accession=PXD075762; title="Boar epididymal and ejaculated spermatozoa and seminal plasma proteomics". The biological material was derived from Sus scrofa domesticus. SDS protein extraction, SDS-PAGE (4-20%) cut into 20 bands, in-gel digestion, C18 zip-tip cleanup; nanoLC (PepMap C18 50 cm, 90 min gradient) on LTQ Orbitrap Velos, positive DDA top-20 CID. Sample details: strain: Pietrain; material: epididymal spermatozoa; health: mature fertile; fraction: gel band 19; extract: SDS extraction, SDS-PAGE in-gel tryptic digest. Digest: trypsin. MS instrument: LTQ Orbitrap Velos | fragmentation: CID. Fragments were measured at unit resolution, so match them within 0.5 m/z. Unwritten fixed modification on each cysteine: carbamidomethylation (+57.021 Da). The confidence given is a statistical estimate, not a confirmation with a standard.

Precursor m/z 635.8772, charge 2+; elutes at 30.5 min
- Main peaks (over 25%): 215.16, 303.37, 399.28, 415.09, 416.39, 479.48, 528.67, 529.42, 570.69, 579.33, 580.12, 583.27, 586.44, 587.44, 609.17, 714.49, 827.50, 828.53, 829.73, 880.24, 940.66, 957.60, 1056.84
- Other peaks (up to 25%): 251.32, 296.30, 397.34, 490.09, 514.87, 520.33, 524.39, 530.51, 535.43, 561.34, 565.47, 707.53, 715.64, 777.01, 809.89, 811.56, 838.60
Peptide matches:
#1 ITVENQGILKR - 0.99
Mods: none | Molecular formula: C55H99N17O17 | Monoisotopic mass: 1269.7405 Da | Mass error: -0.5 ppm | Share of listed intensity explained: 53% | Cleavages seen: 8 of 10 | Stretches of unproven order: G7-I8, K10-R11
Peak assignments: y2 (303.37); y3 (416.39); y5 (586.44); y6 (714.49); y7 (828.53); y7^2+ (415.09); y8 (957.60); y8^2+ (479.48); y9 (1056.84); y10^2+ (579.33); b2 (215.16); y3-NH3 (399.28); y7-NH3 (811.56); b3-H2O (296.30); y6 isotope (715.64); y7 isotope (829.73)